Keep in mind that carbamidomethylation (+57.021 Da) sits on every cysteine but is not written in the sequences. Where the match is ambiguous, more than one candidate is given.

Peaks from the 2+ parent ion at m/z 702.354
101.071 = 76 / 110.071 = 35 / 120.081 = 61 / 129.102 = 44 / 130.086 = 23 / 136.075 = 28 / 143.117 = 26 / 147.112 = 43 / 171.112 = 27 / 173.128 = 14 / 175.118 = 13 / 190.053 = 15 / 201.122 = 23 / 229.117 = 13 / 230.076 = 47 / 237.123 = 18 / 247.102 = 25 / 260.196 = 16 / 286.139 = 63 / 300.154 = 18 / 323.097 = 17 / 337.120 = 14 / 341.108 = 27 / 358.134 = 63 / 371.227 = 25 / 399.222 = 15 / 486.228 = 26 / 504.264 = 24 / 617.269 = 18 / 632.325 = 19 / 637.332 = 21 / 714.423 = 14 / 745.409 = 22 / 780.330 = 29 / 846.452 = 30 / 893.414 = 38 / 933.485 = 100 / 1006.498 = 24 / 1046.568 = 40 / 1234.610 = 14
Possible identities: {"DNQLSTLQDELK": "99%"}
Calculated monoisotopic mass: 1402.6940 Da; Source protein: Ribosome binding protein 1a (RRBP1, A0A671YV38); Residues the ladder does not order: D1-N2, D9-E10
Interpreted peaks: 147.112 (y1); 260.196 (y2); 504.264 (y4); 632.325 (y5); 745.409 (y6); 846.452 (y7); 933.485 (y8); 1046.568 (y9); 230.076 (b2); 358.134 (b3); 129.102 (y1-H2O); 130.086 (y1-NH3); 371.227 (y3-H2O); 341.108 (b3-NH3); 101.071 (imm Q)

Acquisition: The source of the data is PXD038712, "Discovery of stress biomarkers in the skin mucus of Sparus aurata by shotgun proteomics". Sample source (organism): Sparus aurata. Experimental condition: material: skin mucus; treatment: hypoxia. Proteins were proteolysed with trypsin. Mass spectrometer: Q Exactive.